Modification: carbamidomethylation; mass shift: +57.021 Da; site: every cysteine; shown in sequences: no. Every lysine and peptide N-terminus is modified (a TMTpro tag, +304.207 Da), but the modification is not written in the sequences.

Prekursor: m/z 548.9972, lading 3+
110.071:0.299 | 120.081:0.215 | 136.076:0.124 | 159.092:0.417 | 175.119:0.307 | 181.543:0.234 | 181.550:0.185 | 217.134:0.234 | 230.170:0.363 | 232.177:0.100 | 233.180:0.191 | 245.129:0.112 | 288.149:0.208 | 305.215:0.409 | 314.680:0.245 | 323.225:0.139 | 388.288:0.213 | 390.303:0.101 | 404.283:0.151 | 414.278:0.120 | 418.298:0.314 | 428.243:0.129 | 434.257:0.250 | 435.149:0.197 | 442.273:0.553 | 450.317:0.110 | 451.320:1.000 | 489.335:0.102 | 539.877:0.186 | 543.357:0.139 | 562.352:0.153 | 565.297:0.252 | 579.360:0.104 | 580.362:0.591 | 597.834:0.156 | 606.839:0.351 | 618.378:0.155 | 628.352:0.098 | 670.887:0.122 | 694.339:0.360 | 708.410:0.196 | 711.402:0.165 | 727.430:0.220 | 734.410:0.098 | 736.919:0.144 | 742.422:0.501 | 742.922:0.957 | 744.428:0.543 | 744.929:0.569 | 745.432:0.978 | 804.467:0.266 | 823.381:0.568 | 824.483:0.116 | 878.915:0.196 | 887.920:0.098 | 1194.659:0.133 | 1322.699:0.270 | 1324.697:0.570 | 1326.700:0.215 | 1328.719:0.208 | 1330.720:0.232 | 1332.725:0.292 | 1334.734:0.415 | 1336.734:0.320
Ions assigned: y1 (451.32) | y2 (580.36) | whole tag (305.22) | b4-NH3 (804.47) | imm F (120.08) | y3 (711.40) | b7++ (597.83) | y2-H2O (562.35) | b1 (404.28) | b2-NH3 (543.36) | b7 (1194.66) | y4 (824.48)
First choice: VRFNLMEK
Estimated probability: 99%
Other contenders: none
Modified residues: only the fixed ones; Matched intensity: 19%; Protein match: Splicing factor 3B subunit 5 (Sf3b5, Q923D4); Neutral mass: 1643.970 Da

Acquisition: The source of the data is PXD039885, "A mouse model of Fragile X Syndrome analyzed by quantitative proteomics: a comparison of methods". The sample was prepared from Mus musculus. Recorded for this sample: material: cerebellum; tmt mix: wild type and Fmr1 knockout. enzyme=trypsin. Instrument: Orbitrap Eclipse, HCD.